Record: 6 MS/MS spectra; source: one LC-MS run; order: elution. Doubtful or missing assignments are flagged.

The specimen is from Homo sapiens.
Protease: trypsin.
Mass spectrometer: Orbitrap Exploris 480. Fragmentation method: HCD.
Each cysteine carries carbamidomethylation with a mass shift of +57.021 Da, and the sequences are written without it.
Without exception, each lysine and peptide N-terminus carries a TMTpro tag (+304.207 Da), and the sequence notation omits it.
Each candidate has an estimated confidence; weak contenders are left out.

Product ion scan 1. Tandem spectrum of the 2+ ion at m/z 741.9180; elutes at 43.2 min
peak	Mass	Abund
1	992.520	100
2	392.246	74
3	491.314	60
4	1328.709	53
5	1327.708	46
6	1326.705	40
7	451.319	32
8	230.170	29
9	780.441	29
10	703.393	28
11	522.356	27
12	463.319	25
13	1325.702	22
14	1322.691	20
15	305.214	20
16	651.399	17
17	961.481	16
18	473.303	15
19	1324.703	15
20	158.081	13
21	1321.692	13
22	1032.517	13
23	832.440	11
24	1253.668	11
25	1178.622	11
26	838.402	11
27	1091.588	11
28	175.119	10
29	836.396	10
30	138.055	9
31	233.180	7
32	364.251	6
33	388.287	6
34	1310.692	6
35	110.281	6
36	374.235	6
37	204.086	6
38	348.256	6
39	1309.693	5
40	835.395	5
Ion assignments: 451.319 y1; 522.356 y2; 651.399 y3; 780.441 y4; 992.520 y6; 1091.588 y7; 392.246 b1; 491.314 b2; 703.393 b4; 832.440 b5; 961.481 b6; 1032.517 b7; 473.303 b2-H2O; 364.251 a1; 463.319 a2; 305.214 tag ion
Best candidate: SVPDEEAK (0.99)

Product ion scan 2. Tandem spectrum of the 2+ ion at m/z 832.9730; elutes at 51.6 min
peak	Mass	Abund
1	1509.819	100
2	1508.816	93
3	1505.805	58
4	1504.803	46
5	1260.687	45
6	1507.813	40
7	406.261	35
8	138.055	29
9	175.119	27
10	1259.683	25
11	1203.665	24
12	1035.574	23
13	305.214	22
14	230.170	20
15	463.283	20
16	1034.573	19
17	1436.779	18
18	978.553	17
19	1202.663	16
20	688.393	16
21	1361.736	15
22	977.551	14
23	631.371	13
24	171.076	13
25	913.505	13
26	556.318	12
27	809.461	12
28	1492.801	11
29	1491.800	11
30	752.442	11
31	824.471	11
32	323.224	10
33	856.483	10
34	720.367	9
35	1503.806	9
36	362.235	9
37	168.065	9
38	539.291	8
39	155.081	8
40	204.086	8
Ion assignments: 175.119 y1; 556.318 y6; 752.442 y8; 809.461 y9; 977.551 y11; 1034.573 y12; 1202.663 y14; 1259.683 y15; 406.261 b1; 463.283 b2; 631.371 b4; 688.393 b5; 856.483 b7; 913.505 b8; 539.291 y6-NH3; 305.214 tag ion; 1035.574 y12 isotope
Best candidate: TGPAGPAGPVGPVGAR (0.99)

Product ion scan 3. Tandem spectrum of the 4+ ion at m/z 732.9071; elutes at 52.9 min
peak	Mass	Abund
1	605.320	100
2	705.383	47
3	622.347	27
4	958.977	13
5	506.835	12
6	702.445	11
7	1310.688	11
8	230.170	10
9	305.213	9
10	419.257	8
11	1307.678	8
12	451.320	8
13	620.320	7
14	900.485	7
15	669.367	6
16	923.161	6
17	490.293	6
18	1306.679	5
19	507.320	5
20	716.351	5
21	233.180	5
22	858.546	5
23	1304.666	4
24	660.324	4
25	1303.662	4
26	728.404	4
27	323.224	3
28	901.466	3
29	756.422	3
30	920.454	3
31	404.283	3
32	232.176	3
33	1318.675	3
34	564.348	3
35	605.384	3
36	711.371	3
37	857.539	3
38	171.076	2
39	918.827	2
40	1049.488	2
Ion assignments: 451.320 y1; 506.835 y3^2+; 564.348 y4^2+; 419.257 y5^3+; 756.422 y13^3+; 404.283 b1; 920.454 b5; 1049.488 b6; 660.324 b8^2+; 901.466 b12^2+; 958.977 b13^2+; 728.404 precursor-H2O^4+; 305.213 tag ion
Best candidate: VEEEEERNQILQN[+0.9840]EKK (0.98)

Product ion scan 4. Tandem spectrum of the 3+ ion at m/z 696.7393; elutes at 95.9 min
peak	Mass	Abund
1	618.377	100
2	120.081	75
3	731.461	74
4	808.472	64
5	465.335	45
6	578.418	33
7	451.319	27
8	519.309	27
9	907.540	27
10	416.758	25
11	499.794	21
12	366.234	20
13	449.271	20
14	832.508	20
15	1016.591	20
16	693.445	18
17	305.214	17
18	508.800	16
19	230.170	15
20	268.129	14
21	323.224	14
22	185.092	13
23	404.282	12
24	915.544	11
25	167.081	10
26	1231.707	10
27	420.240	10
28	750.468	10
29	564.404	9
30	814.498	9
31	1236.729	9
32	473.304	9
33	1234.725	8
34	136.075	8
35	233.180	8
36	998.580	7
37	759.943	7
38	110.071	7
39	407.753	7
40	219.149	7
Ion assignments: nothing assigned
Best candidate: no peptide assigned

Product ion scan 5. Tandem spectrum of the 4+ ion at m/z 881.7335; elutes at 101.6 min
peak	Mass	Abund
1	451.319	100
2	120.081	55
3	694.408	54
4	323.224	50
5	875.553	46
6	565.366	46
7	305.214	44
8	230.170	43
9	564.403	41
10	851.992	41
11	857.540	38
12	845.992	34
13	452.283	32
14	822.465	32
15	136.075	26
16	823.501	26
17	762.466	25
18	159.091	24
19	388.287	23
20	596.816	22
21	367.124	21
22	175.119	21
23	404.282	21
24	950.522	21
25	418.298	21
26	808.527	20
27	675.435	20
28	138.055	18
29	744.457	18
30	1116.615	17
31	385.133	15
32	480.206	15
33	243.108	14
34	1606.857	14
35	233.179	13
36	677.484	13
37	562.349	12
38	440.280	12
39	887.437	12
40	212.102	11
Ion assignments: 175.119 y1; 452.283 b1; 565.366 b2; 694.408 b3; 822.465 b4; 950.522 b5; 120.081 F immonium; 159.091 W immonium; 305.214 tag ion
Best candidate: FLEQQNQVLQ[-17.0265]TKWELLQQVDTSTR (0.15); FLEQQNQVLQTKWELLQ[-17.0265]QVDTSTR (0.10); FLEQQNQVLQTKWELLQQ[-17.0265]VDTSTR (0.10); other (0.65)
Localization is not certain.

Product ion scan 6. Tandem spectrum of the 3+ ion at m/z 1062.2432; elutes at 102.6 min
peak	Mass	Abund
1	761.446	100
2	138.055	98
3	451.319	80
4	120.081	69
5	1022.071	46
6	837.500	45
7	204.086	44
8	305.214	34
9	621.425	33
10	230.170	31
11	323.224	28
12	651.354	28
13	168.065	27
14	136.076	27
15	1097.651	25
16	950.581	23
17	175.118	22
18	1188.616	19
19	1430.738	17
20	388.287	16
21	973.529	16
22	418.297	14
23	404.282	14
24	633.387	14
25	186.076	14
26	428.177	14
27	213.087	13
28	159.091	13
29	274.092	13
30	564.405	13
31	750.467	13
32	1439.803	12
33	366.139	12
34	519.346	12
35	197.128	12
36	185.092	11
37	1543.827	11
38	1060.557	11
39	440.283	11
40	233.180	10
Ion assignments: 451.319 y1; 564.405 y2; 621.425 y3; 750.467 y4; 837.500 y5; 950.581 y6; 1097.651 y7; 1439.803 y11; 519.346 b2; 633.387 b3; 761.446 b4; 973.529 b6; 1060.557 b7; 1188.616 b8; 1430.738 b10; 1543.827 b11; 185.092 int PD-CO; 213.087 int PD; 428.177 int QPDS; 120.081 F immonium; 305.214 tag ion
Best candidate: TLNQPDSQLQ[+0.9840]LTTGN[+0.9840]GLFLSEGLK (0.98)